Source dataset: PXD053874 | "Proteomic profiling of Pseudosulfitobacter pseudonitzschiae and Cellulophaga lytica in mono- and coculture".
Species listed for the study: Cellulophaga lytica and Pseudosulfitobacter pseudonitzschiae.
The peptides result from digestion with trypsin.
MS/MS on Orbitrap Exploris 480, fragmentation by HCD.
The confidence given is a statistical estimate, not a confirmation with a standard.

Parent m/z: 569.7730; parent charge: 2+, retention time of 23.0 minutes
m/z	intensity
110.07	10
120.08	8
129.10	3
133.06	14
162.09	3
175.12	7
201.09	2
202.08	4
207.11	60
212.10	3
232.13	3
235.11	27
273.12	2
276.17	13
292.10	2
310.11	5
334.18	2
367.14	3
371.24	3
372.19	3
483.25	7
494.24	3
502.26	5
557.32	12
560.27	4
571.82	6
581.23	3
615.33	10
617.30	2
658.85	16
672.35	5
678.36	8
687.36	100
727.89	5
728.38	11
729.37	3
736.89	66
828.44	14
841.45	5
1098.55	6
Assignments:
y1+: 133.06
b3-H2O+: 212.10
y2+: 232.13
b6-H2O+: 617.30
Possible peptides: {"GTAEYLASNVN": 0.60, "other": 0.40}
Observed mass: 1137.531 Da